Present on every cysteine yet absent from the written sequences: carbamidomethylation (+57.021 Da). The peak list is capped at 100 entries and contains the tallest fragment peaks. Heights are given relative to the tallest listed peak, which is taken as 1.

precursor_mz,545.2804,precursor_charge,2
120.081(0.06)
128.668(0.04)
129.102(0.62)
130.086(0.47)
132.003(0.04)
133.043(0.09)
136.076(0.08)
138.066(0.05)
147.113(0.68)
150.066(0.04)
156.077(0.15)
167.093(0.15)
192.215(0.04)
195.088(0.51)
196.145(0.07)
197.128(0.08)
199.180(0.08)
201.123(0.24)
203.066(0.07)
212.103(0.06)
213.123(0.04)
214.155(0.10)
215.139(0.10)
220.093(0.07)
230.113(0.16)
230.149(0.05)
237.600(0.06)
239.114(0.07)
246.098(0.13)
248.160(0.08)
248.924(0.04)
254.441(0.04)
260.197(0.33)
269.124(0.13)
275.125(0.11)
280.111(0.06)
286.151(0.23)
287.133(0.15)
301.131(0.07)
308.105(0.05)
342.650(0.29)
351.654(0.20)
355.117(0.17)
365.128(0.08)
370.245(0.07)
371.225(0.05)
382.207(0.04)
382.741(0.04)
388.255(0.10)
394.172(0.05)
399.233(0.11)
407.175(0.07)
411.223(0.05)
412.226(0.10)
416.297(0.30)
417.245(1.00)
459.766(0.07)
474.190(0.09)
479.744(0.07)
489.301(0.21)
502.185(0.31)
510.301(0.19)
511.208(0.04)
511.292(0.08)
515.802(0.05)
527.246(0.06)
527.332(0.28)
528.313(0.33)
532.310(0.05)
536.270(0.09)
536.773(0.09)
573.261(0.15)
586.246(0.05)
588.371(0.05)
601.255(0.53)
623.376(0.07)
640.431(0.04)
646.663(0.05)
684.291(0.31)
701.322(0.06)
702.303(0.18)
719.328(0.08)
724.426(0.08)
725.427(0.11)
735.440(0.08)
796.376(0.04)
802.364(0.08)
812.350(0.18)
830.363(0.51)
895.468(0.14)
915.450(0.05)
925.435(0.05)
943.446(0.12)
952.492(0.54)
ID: HGCFVTQIK
Conf.: confident, 99%
Monoisotopic mass: 1088.5437 Da
Explained intensity: 60%
Bond coverage: 8 of 8
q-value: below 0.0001
Protein's organism: Trichoplusia ni
What each peak is: y(1) 147.11, y(2) 260.20, y(3) 388.26, y(4) 489.30, y(5) 588.37, y(6) 735.44, y(7) 895.47, y(8) 952.49, b(2) 195.09, b(3) 355.12, b(4) 502.19, b(5) 601.26, b(5)++ 301.13, b(6) 702.30, b(6)++ 351.65, b(7) 830.36, b(8) 943.45, y(1)-H2O 129.10, y(1)-NH3 130.09, y(3)-H2O 370.25, y(3)-NH3 371.23, b(6)-H2O 684.29, b(6)-H2O++ 342.65, b(7)-H2O 812.35, b(7)-NH3++ 407.18, b(8)-H2O 925.44, a(2) 167.09, a(4) 474.19, a(5) 573.26, a(7) 802.36, a(8) 915.45, p-H2O++ 536.27, int. VT 201.12, int. TQ-H2O 212.10, int. TQ 230.11, int. CF-CO 280.11, int. CF 308.11, int. GCF 365.13, imm. F 120.08, imm. C(cam) 133.04, p-H2O++ 13C 536.77

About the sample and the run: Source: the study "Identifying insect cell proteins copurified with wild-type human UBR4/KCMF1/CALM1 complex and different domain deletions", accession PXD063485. The sample analysed here came from Trichoplusia ni. Sample conditions: strain: High Five cells; material: purified recombinant human UBR4/KCMF1/CALM1 complex with copurified insect proteins; extract: HisTrap affinity and size-exclusion purification. Proteolysis was carried out with trypsin. The mass spectrometer used was Orbitrap Exploris 480, with HCD as the fragmentation method.